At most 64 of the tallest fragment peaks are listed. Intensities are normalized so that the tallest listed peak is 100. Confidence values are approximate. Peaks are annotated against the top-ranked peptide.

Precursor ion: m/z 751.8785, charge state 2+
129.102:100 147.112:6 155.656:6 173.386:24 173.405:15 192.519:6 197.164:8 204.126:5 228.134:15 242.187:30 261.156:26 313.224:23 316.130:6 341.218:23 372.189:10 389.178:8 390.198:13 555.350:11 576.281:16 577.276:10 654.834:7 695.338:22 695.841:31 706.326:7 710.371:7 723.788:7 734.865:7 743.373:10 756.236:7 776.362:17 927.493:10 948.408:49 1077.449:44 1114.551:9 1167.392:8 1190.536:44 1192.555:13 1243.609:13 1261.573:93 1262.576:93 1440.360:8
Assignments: 129.102 -> y1-18, 147.112 -> y1, 242.187 -> b2, 261.156 -> y2, 313.224 -> b3, 316.130 -> internal EW, 372.189 -> y3-18, 390.198 -> y3, 555.350 -> b5, 576.281 -> y4, 695.338 -> y12^2, 695.841 -> y12^2 iso1, 710.371 -> b7-17, 743.373 -> p-17^2, 776.362 -> y6, 948.408 -> y8, 1077.449 -> y9, 1190.536 -> y10, 1261.573 -> y11, 1262.576 -> y11 iso1
Call: LKALEGDAEWENK (99%)
Modified residues: none; Formula: C66H103N17O23; Share of listed intensity explained: 75%; Backbone bonds with an ion: 10 of 12; Species: Ferrimicrobium acidiphilum; Cleavage: one end was not made by the enzyme

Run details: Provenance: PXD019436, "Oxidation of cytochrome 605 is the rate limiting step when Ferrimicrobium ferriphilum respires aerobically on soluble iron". Sample: Ferrimicrobium acidiphilum DSM 19497. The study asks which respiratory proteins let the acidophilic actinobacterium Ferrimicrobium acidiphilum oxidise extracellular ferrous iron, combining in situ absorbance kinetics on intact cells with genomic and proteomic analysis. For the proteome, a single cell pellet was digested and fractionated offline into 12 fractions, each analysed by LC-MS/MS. Experimental condition: run type: fraction series; strain: DSM 19497; material: cells; fraction: basic reverse phase fraction 05. The enzyme used for digestion was trypsin. The measurements used Orbitrap Fusion as the mass spectrometer and HCD for fragmentation.